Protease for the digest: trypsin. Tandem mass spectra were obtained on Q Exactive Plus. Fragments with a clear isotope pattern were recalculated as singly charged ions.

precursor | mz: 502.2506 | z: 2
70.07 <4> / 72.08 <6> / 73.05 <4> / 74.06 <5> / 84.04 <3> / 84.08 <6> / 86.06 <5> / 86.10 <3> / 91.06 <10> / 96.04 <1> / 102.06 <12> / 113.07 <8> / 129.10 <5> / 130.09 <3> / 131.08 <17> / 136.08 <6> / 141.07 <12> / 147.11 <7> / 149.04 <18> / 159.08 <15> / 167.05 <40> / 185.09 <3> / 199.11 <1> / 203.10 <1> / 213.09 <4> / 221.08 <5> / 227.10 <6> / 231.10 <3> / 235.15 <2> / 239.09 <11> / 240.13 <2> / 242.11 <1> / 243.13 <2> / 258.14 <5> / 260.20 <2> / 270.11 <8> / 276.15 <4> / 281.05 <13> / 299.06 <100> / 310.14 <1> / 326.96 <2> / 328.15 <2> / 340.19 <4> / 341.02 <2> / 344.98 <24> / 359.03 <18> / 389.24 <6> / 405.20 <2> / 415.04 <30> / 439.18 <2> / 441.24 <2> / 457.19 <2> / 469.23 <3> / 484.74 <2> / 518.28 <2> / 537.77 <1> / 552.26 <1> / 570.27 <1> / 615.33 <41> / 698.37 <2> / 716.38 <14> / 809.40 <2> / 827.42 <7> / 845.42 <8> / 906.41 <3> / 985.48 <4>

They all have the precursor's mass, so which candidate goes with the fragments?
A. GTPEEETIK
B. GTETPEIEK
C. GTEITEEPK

Option B, GTETPEIEK. Compare the matched b and y ions: 4 for A, 8 for B and 4 for C.

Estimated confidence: 99%
Peaks accounted for:
147.11 y1
276.15 y2
389.24 y3
518.28 y4
615.33 y5
716.38 y6
845.42 y7
159.08 b2
129.10 y1-H2O
130.09 y1-NH3
258.14 y2-H2O
698.37 y6-H2O
827.42 y7-H2O
141.07 b2-H2O
270.11 b3-H2O
131.08 a2
310.14 int(ETP-H2O)
328.15 int(ETP)
340.19 int(PEI)
441.24 int(TPEI)
457.19 int(ETPE)
469.23 int(PEIE)
70.07 Imm-P
74.06 Imm-T
84.04 Imm-E-H2O
84.08 Imm-K-NH3
86.10 Imm-L/I
102.06 Imm-E